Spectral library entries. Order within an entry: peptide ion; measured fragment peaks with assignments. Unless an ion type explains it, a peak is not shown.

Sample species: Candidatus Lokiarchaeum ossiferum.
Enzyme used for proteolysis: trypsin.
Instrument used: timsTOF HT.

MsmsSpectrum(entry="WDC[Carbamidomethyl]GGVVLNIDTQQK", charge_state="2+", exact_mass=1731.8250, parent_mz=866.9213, peak_list={
    462.144: (37, "b3"),
    504.275: (42, "y4"),
    619.303: (57, "y5"),
    647.261: (70, "a6"),
    675.256: (51, "b6"),
    732.396: (92, "y6"),
    774.320: (49, "b7"),
    846.435: (74, "y7"),
    857.922: (56, "precursor-H2O++"),
    858.410: (100, "precursor-NH3++"),
    959.522: (61, "y8"),
    1058.577: (46, "y9")
})
Certainty: 0.99